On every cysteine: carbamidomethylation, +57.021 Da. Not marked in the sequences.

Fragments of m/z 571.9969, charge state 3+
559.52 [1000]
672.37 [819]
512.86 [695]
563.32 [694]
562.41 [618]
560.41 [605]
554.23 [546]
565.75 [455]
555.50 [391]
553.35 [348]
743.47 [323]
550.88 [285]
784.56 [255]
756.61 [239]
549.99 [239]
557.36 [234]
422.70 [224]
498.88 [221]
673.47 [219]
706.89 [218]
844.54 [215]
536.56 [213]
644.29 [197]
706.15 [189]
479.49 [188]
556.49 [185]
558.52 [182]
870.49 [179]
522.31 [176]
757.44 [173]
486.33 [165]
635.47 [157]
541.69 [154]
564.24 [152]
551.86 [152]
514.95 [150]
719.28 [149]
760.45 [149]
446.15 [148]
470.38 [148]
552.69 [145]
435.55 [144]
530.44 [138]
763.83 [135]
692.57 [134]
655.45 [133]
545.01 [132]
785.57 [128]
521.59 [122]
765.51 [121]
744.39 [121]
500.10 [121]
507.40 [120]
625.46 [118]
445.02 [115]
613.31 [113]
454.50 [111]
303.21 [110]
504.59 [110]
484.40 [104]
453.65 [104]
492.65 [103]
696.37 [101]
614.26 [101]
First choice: ALKDESLLTAINAAGVK [very high]
Calculated mass: 1712.9672 Da
Bond coverage: 9 of 16
From protein: Acetyl-CoA carboxylase (KP509_39G027900, A0A8T2Q013)
Residues: 1202-1218
Order not shown by the fragments: A1-L2, K3-E5, S6-L7, N12-A14, G15-V16
Marked peaks:
559.52 [1000] "y6"
672.37 [819] "y7"
512.86 [695] "b10-H2O++"
563.32 [694] "?"
562.41 [618] "?"
560.41 [605] "?"
554.23 [546] "?"
565.75 [455] "?"
555.50 [391] "?"
553.35 [348] "?"
743.47 [323] "y8"
550.88 [285] "?"
784.56 [255] "b16++"
756.61 [239] "?"
549.99 [239] "?"
557.36 [234] "b5"
422.70 [224] "y9++"
498.88 [221] "?"
673.47 [219] "y7 iso1"
706.89 [218] "?"
844.54 [215] "y9"
536.56 [213] "?"
644.29 [197] "b6 or y13++"
706.15 [189] "?"
479.49 [188] "y10++"
556.49 [185] "?"
558.52 [182] "?"
870.49 [179] "b8"
522.31 [176] "?"
757.44 [173] "?"
486.33 [165] "b9++"
635.47 [157] "?"
541.69 [154] "?"
564.24 [152] "?"
551.86 [152] "?"
514.95 [150] "?"
719.28 [149] "?"
760.45 [149] "?"
446.15 [148] "?"
470.38 [148] "?"
552.69 [145] "?"
435.55 [144] "?"
530.44 [138] "?"
763.83 [135] "?"
692.57 [134] "?"
655.45 [133] "y7-NH3"
545.01 [132] "?"
785.57 [128] "?"
521.59 [122] "?"
765.51 [121] "y15++"
744.39 [121] "y8 iso1"
500.10 [121] "?"
507.40 [120] "?"
625.46 [118] "?"
445.02 [115] "?"
613.31 [113] "?"
454.50 [111] "?"
303.21 [110] "y3"
504.59 [110] "?"
484.40 [104] "?"
453.65 [104] "?"
492.65 [103] "?"
696.37 [101] "?"
614.26 [101] "?"

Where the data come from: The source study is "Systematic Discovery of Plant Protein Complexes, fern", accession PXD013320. Sample species: Ceratopteris richardii. Recorded for this sample: run type: fraction series; material: frond extract; extract: native extract, size exclusion chromatography. Enzyme used for proteolysis: trypsin. Data acquired on Orbitrap Fusion. The fragment scans are low resolution (about ±0.5 m/z).